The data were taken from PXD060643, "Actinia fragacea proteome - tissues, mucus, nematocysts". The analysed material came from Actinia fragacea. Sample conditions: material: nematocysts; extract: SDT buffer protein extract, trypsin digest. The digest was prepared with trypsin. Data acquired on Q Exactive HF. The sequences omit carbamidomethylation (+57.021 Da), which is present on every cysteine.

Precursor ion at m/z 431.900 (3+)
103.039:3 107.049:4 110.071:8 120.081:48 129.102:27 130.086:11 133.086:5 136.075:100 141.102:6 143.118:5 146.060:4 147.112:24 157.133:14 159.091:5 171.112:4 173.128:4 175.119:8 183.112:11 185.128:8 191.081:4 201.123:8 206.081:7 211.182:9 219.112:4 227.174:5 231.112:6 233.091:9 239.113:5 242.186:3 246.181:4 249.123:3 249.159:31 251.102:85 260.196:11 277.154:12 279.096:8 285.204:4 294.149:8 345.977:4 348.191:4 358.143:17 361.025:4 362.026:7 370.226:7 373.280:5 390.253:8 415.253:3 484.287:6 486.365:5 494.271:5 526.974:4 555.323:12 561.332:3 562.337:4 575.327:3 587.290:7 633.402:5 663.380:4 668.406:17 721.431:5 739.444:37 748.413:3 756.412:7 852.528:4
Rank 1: DYYLALAHTVK, almost certain
Mods: none | Elemental formula: C61H92N14O17 | Calculated monoisotopic mass: 1292.6765 Da | Explained intensity: 63% | Cleavages seen: 8 of 10 | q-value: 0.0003 | Precursor neutral mass: 1292.678 Da
Fragment ions: y1 at 147.112, y2 at 246.181, y4 at 484.287, y5 at 555.323, y6 at 668.406, y7 at 739.444, y7^2 at 370.226, y8 at 852.528, b2 at 279.096, y1-H2O at 129.102, y1-NH3 at 130.086, y7-H2O at 721.431, a2 at 251.102, LA-CO internal at 157.133, TV-CO internal at 173.128, TV-H2O internal at 183.112, LA internal at 185.128, TV internal at 201.123, HT internal at 239.113, YL-CO internal at 249.159, YL internal at 277.154, YLA internal at 348.191, imm H at 110.071, imm Y at 136.075